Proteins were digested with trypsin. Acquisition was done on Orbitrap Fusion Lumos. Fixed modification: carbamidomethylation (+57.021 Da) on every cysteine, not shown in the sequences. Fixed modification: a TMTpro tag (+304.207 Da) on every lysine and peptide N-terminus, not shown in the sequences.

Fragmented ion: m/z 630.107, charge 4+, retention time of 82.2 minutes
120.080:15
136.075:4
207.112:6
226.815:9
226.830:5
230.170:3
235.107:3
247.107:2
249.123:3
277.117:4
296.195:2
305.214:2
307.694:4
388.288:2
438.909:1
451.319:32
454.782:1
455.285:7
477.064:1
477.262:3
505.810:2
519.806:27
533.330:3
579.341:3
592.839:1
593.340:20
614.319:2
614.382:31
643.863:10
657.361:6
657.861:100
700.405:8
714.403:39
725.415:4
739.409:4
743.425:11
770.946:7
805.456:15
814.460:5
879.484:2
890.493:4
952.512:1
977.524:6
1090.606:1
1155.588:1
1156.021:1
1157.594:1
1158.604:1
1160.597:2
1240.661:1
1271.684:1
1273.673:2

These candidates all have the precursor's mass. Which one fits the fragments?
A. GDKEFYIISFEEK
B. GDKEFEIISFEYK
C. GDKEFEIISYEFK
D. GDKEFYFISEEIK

(B)

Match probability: 0.99
Explained peaks: immonium F at 120.080 | immonium Y at 136.075 | internal-SF-28 at 207.112 | internal-SF at 235.107 | internal-EF-28 at 249.123 | internal-EF at 277.117 | whole tag at 305.214 | y2(2+) at 307.694 | y1 at 451.319 | b3(2+) at 455.285 | b2 at 477.262 | b4(2+) at 519.806 | b5(2+) at 593.340 | y2 at 614.382 | b6(2+) at 657.861 | b7(2+) at 714.403 | y3-18 at 725.415 | y3 at 743.425 | b8(2+) at 770.946 | b9-18(2+) at 805.456 | b9(2+) at 814.460 | b10-17(2+) at 879.484 | y4 at 890.493 | b11(2+) at 952.512 | y5 at 977.524 | y6 at 1090.606